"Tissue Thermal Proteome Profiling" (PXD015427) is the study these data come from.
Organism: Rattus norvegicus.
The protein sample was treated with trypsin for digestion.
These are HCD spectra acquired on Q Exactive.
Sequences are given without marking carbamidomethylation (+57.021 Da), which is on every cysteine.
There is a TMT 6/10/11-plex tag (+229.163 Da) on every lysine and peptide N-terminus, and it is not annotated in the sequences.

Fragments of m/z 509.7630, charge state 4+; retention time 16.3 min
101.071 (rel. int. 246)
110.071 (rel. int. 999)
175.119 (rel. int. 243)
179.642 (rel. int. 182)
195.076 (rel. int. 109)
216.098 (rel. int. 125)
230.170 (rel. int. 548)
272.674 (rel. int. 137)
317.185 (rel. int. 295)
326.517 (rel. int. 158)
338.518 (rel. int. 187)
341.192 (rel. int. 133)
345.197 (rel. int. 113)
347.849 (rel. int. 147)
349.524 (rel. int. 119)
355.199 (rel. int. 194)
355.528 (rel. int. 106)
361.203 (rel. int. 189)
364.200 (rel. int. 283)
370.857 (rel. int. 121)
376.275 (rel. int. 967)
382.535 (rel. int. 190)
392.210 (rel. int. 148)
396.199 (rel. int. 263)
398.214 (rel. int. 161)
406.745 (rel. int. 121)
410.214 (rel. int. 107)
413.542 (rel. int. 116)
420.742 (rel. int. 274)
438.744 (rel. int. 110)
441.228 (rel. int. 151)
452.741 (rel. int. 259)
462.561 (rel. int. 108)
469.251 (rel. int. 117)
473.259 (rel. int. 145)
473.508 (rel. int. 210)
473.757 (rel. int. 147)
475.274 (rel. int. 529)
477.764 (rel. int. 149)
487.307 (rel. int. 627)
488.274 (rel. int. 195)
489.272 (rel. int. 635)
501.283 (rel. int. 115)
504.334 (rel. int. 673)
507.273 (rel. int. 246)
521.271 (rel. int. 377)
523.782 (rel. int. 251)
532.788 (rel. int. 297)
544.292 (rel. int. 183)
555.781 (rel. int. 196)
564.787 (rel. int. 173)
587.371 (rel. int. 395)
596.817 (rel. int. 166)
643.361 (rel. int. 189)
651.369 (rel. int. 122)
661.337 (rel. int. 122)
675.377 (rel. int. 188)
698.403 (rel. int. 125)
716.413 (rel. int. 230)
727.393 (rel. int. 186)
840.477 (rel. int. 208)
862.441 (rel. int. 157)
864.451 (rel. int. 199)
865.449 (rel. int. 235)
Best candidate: RM(+15.99)EELHSQEM(+15.99)QK (confidence 0.99)
Modifications: oxidation on M2 and oxidation on M10
Error: -0.2 ppm
Explained intensity: 44%
Cleavages seen: 7 of 11
Observed mass: 2035.023 Da
Peak labels: 101.071 [Q immonium]; 110.071 [H immonium]; 230.170 [cleaved tag]; 347.849 [b6+++]; 376.275 [y1]; 396.199 [b4++]; 452.741 [b5++]; 462.561 [b9+++]; 487.307 [y2-NH3]; 504.334 [y2]; 521.271 [b6++]; 555.781 [b7-H2O++]; 564.787 [b7++]; 587.371 [y3-CH4SO]; 651.369 [y3]; 716.413 [y4-CH4SO]; 727.393 [b4-CH4SO]; 840.477 [b5-CH4SO]